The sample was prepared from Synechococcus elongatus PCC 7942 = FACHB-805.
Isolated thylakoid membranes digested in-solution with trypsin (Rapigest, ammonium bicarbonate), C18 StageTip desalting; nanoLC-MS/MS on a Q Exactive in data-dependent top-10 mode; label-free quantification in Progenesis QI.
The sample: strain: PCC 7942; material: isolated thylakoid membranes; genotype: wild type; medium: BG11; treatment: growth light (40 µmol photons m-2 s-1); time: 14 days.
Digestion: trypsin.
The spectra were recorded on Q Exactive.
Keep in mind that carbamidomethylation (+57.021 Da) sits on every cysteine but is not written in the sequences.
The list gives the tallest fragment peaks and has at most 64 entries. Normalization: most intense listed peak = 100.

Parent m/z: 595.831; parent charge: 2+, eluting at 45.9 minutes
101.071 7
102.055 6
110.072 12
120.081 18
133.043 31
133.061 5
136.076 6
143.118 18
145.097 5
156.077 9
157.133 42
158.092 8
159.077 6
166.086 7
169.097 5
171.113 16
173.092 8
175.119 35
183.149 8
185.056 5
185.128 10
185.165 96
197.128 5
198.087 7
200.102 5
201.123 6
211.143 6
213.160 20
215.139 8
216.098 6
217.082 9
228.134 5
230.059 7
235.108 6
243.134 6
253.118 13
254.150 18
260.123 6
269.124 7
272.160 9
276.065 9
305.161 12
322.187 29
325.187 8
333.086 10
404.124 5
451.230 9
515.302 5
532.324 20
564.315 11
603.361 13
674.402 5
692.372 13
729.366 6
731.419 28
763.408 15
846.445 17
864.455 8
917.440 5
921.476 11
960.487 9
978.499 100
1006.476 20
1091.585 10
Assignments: y1 +R = 175.12, y2 +F = 322.19, y3 +E = 451.23, y4 +L = 564.32, y5 +Q = 692.37, y6 +A = 763.41, y7 +T = 864.46, y8 +G = 921.48, y9 +G = 978.50, y10 +L = 1091.59, b2 +VL = 213.16, y1-NH3 = 158.09, y2-NH3 = 305.16, y7-H2O = 846.45, y9-H2O = 960.49, a2 = 185.17, int LG-CO = 143.12, int TA-CO = 145.10, int GT = 159.08, int LG = 171.11, int TA = 173.09, int GGT-H2O = 198.09, int AQ = 200.10, int LE-CO = 215.14, int GGT = 216.10, int LGG = 228.13, int LE = 243.13, immonium Q = 101.07, immonium E = 102.06, immonium F = 120.08
Match: VLGGTAQLEFR (very strong, 99%)
Bond coverage: 10 of 10
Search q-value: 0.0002
Precursor neutral mass: 1189.647 Da
Order taken from the database: none